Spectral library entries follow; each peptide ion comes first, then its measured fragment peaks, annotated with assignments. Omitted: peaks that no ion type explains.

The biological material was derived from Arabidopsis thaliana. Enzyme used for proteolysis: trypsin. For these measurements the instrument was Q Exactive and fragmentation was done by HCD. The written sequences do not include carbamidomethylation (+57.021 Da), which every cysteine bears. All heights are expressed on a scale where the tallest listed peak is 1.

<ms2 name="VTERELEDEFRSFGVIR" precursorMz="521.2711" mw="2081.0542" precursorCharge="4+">
<mz>173.128 175.119 271.177 387.196 444.291 491.284 546.795 555.804 584.970 591.361 613.319 615.313 627.985 661.668 668.834 677.836 728.386 734.381 817.467 848.398</mz>
<height>0.062 0.165 0.052 0.057 0.079 0.356 0.054 0.395 0.125 0.052 0.307 0.048 0.293 1.000 0.063 0.098 0.055 0.122 0.041 0.108</height>
<label>"a2" "y1" "y2-NH3" "int TER" "y4" "y8²⁺" "y9-H2O²⁺" "y9²⁺" "y14³⁺" "y5" "y10²⁺" "b5" "y15³⁺" "y16³⁺" "y11-H2O²⁺" "y11²⁺" "b6" "y12²⁺" "y7-NH3" "b14²⁺"</label>
</ms2>
ID confidence: near certain

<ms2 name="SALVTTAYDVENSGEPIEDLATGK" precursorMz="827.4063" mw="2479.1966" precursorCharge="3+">
<mz>183.150 185.165 187.107 201.124 202.082 204.135 211.144 213.160 272.160 279.098 305.181 340.188 343.161 343.234 350.134 371.228 376.219 451.180 455.212 472.259 489.305 568.300 604.330 626.351 639.333 715.362 733.373 846.455 922.452 925.496 943.509 1072.546 1129.569 1198.596 1216.616 1313.619 1330.646 1459.697</mz>
<height>0.177 0.058 0.057 0.053 0.045 0.120 0.092 0.039 0.420 0.039 0.187 0.085 0.042 0.071 0.058 0.097 0.142 0.041 0.148 0.325 0.118 0.048 0.146 0.060 0.083 0.051 0.292 0.141 0.045 0.067 1.000 0.080 0.193 0.042 0.084 0.043 0.093 0.059</height>
<label>"int PI-CO" "int LV-CO" "y2-NH3" "int VT" "int NS" "y2" "int PI" "int LV" "b3" "int YD" "y3" "int EPI" "int VEN" "a4" "int AYD" "b4" "y4" "int TAYD" "int PIED" "y9²⁺" "y5" "int PIEDL" "y6" "b7-H2O" "int PIEDLA" "y7-H2O" "y7" "y8" "b9" "y9-H2O" "y9" "y10" "y11" "y12-H2O" "y12" "y13-NH3" "y13" "y14"</label>
</ms2>
ID confidence: near certain